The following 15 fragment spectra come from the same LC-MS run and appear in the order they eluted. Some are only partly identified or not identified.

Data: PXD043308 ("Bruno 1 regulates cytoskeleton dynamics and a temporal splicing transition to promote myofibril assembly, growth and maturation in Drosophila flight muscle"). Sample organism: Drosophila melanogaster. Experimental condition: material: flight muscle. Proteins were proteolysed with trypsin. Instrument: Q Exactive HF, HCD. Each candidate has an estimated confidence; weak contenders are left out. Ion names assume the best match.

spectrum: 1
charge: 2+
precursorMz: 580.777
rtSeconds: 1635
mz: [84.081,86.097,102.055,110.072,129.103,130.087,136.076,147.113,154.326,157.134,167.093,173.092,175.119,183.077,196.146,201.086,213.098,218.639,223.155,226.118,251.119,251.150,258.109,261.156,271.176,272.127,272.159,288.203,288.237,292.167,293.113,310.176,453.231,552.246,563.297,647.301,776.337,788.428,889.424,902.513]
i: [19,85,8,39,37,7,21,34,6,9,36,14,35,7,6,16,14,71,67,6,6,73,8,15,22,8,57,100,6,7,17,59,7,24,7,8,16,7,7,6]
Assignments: 147.113 y1 +K, 261.156 y2 +N, 647.301 y5 +QEE, 776.337 y6 +E, 889.424 y7 +L, 201.086 b2 +EA, 272.127 b3 +A, 129.103 y1-H2O, 130.087 y1-NH3, 183.077 b2-H2O, 102.055 a1, 173.092 a2, 84.081 immonium K-NH3, 86.097 immonium L/I
Peptide: EAALEQEENK, probability 90%
Share of listed intensity explained: 28%
Bonds covered: 6 of 9
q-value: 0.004
Peptide ends: one end was not made by the enzyme

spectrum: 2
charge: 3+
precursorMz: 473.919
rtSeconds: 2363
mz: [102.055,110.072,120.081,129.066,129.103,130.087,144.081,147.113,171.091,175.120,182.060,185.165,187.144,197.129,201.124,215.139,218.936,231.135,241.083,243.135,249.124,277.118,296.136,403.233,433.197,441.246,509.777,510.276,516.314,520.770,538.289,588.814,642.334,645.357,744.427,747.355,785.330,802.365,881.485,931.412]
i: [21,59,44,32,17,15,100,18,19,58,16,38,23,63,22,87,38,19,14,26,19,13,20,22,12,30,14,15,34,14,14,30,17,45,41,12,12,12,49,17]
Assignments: 175.120 y1 +R, 403.233 y3 +LD, 516.314 y4 +L, 645.357 y5 +E, 744.427 y6 +V, 881.485 y7 +H, 441.246 y7++, 509.777 y8++ +H, 538.289 y9++ +G, 588.814 y10++ +T, 243.135 b2 +EI, 102.055 a1, 215.139 a2, 296.136 int(TGH), 433.197 int(TGHH), 110.072 immonium H, 510.276 y8++ M+1
Peptide: EITGHHVELLDR at M+1, probability 99%
Share of listed intensity explained: 49%
Bonds covered: 9 of 11
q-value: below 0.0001

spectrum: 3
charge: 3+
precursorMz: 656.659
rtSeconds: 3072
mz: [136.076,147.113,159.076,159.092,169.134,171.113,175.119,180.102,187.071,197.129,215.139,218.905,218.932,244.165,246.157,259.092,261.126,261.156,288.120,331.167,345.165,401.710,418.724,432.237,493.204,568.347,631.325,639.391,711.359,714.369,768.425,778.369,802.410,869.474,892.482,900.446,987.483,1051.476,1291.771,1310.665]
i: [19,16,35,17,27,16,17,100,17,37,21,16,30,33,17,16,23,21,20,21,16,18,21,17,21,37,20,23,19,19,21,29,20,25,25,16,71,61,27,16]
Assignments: 147.113 y1 +K, 261.156 y2 +N, 1310.665 y11, 159.076 b2 +TG, 288.120 b3 +E, 711.359 y12-NH3++
Peptide: TGEELQAAEDK(cm)INHLNK, probability 35% or something else, probability 65%

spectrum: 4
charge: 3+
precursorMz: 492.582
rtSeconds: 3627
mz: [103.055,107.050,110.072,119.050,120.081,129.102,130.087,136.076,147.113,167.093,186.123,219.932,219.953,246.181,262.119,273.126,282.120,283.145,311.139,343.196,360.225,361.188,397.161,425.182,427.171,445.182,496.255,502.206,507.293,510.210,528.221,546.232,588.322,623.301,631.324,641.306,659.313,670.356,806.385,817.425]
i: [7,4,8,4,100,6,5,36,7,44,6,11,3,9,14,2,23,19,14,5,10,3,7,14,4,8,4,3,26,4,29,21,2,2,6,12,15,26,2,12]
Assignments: 147.113 y1 +K, 246.181 y2 +V, 360.225 y3 +N, 507.293 y4 +F, 670.356 y5 +Y, 817.425 y6 +F, 282.120 b2 +H(cam)S, 445.182 b3 +Y, 546.232 b4 +T, 659.313 b5 +L, 806.385 b6 +F, 129.102 y1-H2O, 130.087 y1-NH3, 343.196 y3-NH3, 427.171 b3-H2O, 528.221 b4-H2O, 641.306 b5-H2O, 167.093 a1, 631.324 a5, 262.119 int(FN), 283.145 int(FY-CO), 311.139 int(FY), 361.188 int(FNV), 425.182 int(YFN), 110.072 immonium H, 120.081 immonium F, 136.076 immonium Y
Peptide: H(cam)SYTLFYFNVK, probability 50% or (cam)-HSYTLFYFNVK, probability 25% or something else, probability 25%
Too few site-determining ions to place the modification firmly.

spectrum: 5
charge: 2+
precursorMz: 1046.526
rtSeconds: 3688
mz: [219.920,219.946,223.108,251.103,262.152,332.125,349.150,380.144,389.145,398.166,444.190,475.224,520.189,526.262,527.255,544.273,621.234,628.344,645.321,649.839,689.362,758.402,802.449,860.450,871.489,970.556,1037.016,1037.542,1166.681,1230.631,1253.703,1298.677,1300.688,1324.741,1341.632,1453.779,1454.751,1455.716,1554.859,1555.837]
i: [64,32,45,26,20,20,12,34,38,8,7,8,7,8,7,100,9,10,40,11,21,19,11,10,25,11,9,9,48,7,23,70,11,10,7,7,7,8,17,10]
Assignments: 544.273 y5, 645.321 y6 +T, 758.402 y7 +L, 871.489 y8 +L, 970.556 y9 +V, 1166.681 y11 +PV, 1253.703 y12 +S, 1324.741 y13 +A, 1453.779 y14 +E, 349.150 b3 +QGY, 526.262 y5-H2O, 332.125 b3-NH3, 389.145 b4-NH3, 520.189 b5-NH3, 621.234 b6-NH3, 1037.016 p-H2O++, 398.166 int(PEGN)
Peptide: QGYGMTEASPVVLLTPEGNK at M+1, probability 99%
Share of listed intensity explained: 46%
Bonds covered: 10 of 19
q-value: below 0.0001

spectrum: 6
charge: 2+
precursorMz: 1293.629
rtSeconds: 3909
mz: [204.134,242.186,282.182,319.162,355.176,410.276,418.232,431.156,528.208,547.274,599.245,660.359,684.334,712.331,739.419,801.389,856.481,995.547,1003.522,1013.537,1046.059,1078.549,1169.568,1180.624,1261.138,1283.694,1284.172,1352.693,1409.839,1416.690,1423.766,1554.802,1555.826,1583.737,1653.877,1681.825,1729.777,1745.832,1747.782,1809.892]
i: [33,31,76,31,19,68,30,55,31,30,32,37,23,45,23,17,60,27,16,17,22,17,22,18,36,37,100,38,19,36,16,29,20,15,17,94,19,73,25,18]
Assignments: 204.134 y2 +GK, 319.162 y3 +D, 418.232 y4 +V, 547.274 y5 +E, 660.359 y6 +L, 856.481 y8 +PV, 1003.522 y9 +M(ox), 1416.690 y13, 1745.832 y16 +PTM, 431.156 b3 +DEW, 528.208 b4 +P, 599.245 b5 +A, 712.331 b6 +L, 1169.568 b10, 1729.777 b15, 1352.693 y13-CH4SO, 1681.825 y16-CH4SO, 684.334 a6, 242.186 int(LK), 282.182 int(PAL), 355.176 int(WPA), 410.276 int(PALK)
Peptide: DEWPALKPTMPMGQM(ox)PVLEVDGK at M+1, probability 85% or DEWPALKPTMPM(ox)GQMPVLEVDGK at M+1, probability 15%
Too few site-determining ions to place the modification firmly.
Share of listed intensity explained: 65%
Bonds covered: 13 of 22
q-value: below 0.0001

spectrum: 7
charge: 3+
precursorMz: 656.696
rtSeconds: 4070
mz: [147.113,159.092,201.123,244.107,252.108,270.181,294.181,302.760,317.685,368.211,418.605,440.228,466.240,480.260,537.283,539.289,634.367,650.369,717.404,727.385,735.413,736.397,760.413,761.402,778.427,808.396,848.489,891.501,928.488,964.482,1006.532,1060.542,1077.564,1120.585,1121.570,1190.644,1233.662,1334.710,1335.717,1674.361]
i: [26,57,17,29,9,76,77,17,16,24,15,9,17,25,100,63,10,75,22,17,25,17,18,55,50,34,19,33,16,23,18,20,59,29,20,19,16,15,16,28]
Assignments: 147.113 y1 +K, 294.181 y2 +F, 480.260 y3 +W, 537.283 y4 +G, 650.369 y5 +I, 778.427 y6 +Q, 891.501 y7 +L, 1006.532 y8 +D, 1120.585 y9 +N, 1233.662 y10 +L, 1334.710 y11 +T, 736.397 y12++ +H, 270.181 b2 +IK(fo), 634.367 b5 +LNH, 317.685 b5++, 735.413 b6 +T, 368.211 b6++, 848.489 b7 +L, 1077.564 b9 +ND, 539.289 b9++, 1190.644 b10 +L, 761.402 y6-NH3, 727.385 y12-H2O++, 717.404 b6-H2O, 1060.542 b9-NH3, 244.107 int(GW), 252.108 int(NH), 466.240 int(LNHT), 159.092 immonium W, 1335.717 y11 M+1
Peptide: IK(fo)LNHTLNDLQIGWFK, probability 85% or something else, probability 15%
Share of listed intensity explained: 84%
Bonds covered: 13 of 15
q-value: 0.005

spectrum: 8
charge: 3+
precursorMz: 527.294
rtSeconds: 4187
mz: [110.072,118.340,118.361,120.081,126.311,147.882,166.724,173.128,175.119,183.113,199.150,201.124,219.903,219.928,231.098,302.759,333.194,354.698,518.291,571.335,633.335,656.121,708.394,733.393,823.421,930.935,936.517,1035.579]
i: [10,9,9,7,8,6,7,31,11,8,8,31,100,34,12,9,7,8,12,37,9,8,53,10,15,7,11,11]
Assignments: 175.119 y1 +R, 571.335 y4 +PWI, 708.394 y5 +H, 354.698 y5++, 823.421 y6 +D, 1035.579 y8 +VL, 518.291 y8++, 633.335 y10++ +TE, 733.393 y12++ +SI, 201.124 b2 +LS, 183.113 b2-H2O, 173.128 a2, 231.098 int(TE), 110.072 immonium H
Peptide: LSITEVLDHPWIR at M+1, probability 99%
Share of listed intensity explained: 53%
Bonds covered: 8 of 12
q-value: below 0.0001

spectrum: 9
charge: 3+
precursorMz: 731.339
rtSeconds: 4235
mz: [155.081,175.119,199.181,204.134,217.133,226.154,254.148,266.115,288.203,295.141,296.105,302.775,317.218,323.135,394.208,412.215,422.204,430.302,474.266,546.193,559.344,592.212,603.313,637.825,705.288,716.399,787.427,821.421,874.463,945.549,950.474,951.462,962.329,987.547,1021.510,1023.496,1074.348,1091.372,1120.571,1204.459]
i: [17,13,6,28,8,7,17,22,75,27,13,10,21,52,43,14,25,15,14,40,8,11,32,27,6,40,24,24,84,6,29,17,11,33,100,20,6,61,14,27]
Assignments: 175.119 y1 +R, 288.203 y2 +L, 474.266 y4 +AD, 603.313 y5 +E, 716.399 y6 +L, 787.427 y7 +A, 874.463 y8 +S, 987.547 y9 +I, 962.329 b7, 1091.372 b8 +E, 546.193 b8++, 1204.459 b9 +I, 1074.348 b8-NH3, 296.105 a2
Peptide: C(cam)YEEHENEIISALEADLR at M+1, probability 99%
Share of listed intensity explained: 45%
Bonds covered: 10 of 17
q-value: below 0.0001

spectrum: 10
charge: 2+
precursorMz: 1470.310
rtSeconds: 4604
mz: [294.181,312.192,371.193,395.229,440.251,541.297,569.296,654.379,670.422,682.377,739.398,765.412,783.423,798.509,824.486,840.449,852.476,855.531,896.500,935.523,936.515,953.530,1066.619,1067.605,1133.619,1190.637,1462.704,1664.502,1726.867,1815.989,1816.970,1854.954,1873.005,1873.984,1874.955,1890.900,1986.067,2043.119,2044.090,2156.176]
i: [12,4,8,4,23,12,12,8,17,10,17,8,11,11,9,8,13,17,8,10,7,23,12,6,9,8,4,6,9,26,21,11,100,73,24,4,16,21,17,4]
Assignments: -
Peptide: no reliable match

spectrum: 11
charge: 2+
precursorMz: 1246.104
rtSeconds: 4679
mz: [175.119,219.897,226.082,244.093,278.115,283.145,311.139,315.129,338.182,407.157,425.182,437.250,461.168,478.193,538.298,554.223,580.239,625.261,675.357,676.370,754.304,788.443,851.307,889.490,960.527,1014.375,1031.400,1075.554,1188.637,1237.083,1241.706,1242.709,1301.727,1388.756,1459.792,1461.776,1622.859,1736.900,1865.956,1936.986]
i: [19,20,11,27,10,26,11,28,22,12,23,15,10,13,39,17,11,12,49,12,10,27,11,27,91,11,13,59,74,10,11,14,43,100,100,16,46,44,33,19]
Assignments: 175.119 y1 +R, 338.182 y2 +Y, 437.250 y3 +V, 538.298 y4 +T, 675.357 y5 +H, 788.443 y6 +L, 889.490 y7 +T, 960.527 y8 +A, 1075.554 y9 +D, 1188.637 y10 +L, 1301.727 y11 +L, 1388.756 y12 +S, 1459.792 y13 +A, 1622.859 y14 +Y, 1736.900 y15 +N, 1865.956 y16 +E, 1936.986 y17 +A, 311.139 b2 +FY, 425.182 b3 +N, 554.223 b4 +E, 625.261 b5 +A, 754.304 b6 +E, 283.145 a2, 1237.083 p-NH3++, 226.082 int(NE-H2O), 244.093 int(NE), 278.115 int(YN), 315.129 int(NEA), 407.157 int(YNE), 478.193 int(YNEA)
Peptide: FYNEAENYASLLDATLHTVYR at M+1, probability 99%
Share of listed intensity explained: 89%
Bonds covered: 19 of 20
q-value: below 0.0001

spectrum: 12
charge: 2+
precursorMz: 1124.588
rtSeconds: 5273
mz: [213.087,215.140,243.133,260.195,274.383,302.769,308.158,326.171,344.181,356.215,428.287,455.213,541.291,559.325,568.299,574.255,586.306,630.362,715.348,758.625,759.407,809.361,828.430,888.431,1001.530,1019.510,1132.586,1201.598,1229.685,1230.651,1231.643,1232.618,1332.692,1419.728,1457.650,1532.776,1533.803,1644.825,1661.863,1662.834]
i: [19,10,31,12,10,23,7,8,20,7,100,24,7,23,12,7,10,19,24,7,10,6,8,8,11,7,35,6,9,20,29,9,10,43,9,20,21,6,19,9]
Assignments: 260.195 y2 +LK, 428.287 y4 +PA, 559.325 y5 +M, 630.362 y6 +A, 759.407 y7 +E, 1001.530 y9 +LE, 1132.586 y10 +M, 1231.643 y11 +V, 1332.692 y12 +T, 1419.728 y13 +S, 1532.776 y14 +L, 1661.863 y15 +E, 344.181 b3 +ETL, 586.306 b5 +EL, 715.348 b6 +E, 828.430 b7 +L, 1644.825 y15-NH3, 213.087 b2-H2O, 326.171 b3-H2O, 455.213 b4-H2O, 568.299 b5-H2O, 215.140 int(TL), 243.133 int(LE), 356.215 int(LEL)
Peptide: ETLELELSTVMLEEAMPALK at M+1, probability 99%
Share of listed intensity explained: 76%
Bonds covered: 13 of 19
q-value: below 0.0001

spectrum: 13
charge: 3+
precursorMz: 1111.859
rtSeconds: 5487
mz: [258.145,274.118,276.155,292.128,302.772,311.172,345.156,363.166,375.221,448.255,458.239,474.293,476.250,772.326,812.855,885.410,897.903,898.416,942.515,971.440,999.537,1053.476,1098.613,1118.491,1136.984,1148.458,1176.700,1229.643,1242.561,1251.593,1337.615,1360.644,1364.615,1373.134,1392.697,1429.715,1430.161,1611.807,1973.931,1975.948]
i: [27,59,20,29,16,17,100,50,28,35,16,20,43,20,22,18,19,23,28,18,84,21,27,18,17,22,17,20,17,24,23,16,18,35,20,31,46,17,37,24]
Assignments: 276.155 y2 +EK, 375.221 y3 +V, 474.293 y4 +V, 942.515 y8, 999.537 y9 +G, 1098.613 y10 +V, 1229.643 y11 +M, 1392.697 y12 +Y, 1251.593 y21++, 1337.615 y23++ +GD, 1373.134 y24++ +A, 292.128 b3 +GFS, 363.166 b4 +A, 476.250 b5 +I, 1148.458 b11, 812.855 b15++, 897.903 b17++ +VA, 971.440 b18++ +F, 1118.491 b20++ +YM, 258.145 y2-H2O, 1242.561 y21-H2O++, 1364.615 y24-NH3++, 274.118 b3-H2O, 345.156 b4-H2O, 458.239 b5-H2O, 448.255 a5
Peptide: GFSAILAGDYDHLPEVAFYMVGPIEEVVEK plus a calcium ion in place of two protons (+37.947 Da), site not determined, probability 90%

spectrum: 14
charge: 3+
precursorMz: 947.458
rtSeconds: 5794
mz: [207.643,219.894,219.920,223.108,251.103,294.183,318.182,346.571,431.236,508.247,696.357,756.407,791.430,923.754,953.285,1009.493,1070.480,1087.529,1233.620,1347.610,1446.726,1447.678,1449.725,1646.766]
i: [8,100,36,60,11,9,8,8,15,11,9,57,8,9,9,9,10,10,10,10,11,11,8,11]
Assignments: 294.183 y2 +FK, 431.236 y3 +H, 756.407 y6 +PEV, 1347.610 y11, 1446.726 y12 +V, 251.103 b2 +SY, 223.108 a2, 318.182 int(GLF)
Peptide: SYDGLFYFLSSIVNFSQDPEVHFK at M+1, probability 55% or SYDGLFYFLSSIVN(deam)FSQDPEVHFK, probability 25% or SYDGLFYFLSSIVNFSQ(deam)DPEVHFK, probability 5%
The 1 Da shift has two readings: isotope or deamidation.

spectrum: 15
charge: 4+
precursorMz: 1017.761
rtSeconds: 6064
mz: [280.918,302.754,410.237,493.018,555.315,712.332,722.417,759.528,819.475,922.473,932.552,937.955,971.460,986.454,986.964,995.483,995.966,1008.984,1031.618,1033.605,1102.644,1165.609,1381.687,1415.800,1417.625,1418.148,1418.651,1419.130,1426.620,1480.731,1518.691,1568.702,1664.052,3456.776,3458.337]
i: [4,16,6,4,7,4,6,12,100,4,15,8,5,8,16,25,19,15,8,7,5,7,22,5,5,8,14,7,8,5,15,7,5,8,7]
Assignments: 722.417 y6, 819.475 y7 +P, 410.237 y7++, 932.552 y8 +L, 1031.618 y9 +V, 1102.644 y10 +A, 1426.620 b26++, 1518.691 b28++ +LA, 3456.776 y31-H2O, 1417.625 b26-H2O++
Peptide: STYPGSSDHVIDFQSWIGSLTHSFDSLAVLPSILSFR at M+1, probability 60% or something else, probability 40%